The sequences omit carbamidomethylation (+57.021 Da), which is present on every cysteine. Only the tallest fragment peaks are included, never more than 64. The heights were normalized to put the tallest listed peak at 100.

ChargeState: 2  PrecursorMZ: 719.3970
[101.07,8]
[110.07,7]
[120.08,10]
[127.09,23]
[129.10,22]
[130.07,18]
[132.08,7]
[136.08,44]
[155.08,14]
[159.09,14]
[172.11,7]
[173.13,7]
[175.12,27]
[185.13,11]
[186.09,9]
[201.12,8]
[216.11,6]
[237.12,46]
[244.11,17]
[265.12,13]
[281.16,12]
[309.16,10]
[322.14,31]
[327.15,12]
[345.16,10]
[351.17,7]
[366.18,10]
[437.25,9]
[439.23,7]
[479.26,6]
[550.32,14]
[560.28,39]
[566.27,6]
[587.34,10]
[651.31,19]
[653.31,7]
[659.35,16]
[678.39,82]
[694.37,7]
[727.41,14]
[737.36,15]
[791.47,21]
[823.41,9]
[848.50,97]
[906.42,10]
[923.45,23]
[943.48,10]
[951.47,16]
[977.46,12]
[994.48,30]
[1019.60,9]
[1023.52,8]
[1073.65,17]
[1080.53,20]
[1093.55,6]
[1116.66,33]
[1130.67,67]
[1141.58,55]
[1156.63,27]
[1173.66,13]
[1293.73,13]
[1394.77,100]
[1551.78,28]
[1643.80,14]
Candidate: TYGPK[+43.0058]GIGALYVR
Certainty: good, 90%
Chemical formula: C66H104N18O18 | Bonds covered: 8 of 12 | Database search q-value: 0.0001 | Protein's organism: Pseudomonas aeruginosa | Order not shown by the fragments: T1-Y2, G8-L10, Y11-V12
Ions assigned: 136.08 immonium Y, 175.12 y1+, 237.12 a2+, 265.12 b2+, 322.14 b3+, 437.25 y3+, 550.32 y10-NH3++, 587.34 y11++, 678.39 y6+, 791.47 y7+, 848.50 y8+, 1019.60 y9+, 1116.66 y10+

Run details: Organism of origin: Pseudomonas aeruginosa BWHPSA046. Conditions of this sample: strain: PAO1; material: total cell lysate; extract: streptavidin enrichment of desthiobiotin-clicked proteins. Digestion enzyme: trypsin. The instrument in this experiment was Q Exactive Plus. Note that fragments of known charge are reported as if singly charged.